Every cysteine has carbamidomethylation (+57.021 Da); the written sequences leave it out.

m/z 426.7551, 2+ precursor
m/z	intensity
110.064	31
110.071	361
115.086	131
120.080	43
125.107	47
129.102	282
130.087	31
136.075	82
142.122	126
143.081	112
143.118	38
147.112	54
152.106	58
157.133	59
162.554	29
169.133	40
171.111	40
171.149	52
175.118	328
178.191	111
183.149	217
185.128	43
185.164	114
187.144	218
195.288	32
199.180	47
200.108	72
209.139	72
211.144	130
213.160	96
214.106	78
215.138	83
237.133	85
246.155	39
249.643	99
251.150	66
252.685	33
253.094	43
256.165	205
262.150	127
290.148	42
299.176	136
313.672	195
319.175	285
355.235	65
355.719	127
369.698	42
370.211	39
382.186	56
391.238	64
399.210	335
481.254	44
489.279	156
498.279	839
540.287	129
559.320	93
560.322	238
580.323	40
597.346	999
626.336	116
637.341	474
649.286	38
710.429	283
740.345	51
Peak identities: 175.118 is y1; 262.150 is y2; 399.210 is y3; 498.279 is y4; 249.643 is y4++; 597.346 is y5; 299.176 is y5++; 710.429 is y6; 355.719 is y6++; 391.238 is y7++; 143.081 is b2; 256.165 is b3; 355.235 is b4; 382.186 is y3-NH3; 481.254 is y4-NH3; 580.323 is y5-NH3; 115.086 is a2; 157.133 is internal AI-CO; 185.128 is internal AI; 185.164 is internal IV-CO; 209.139 is internal VH-CO; 213.160 is internal IV; 237.133 is internal VH; 110.071 is immonium H
Match: AAIVVHSR - 99%
Formula: C37H65N13O10
Bond coverage: 7 of 7
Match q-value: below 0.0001
Observed mass: 851.496 Da

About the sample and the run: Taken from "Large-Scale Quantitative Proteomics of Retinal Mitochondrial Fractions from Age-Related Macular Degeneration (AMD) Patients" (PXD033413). The sample derives from Homo sapiens. Sample details: material: retinal pigment epithelium, organelle-enriched fraction; clinical group: early AMD (Minnesota Grading System stage 2). The proteins underwent trypsin digestion. Instrument used: Orbitrap Fusion Lumos.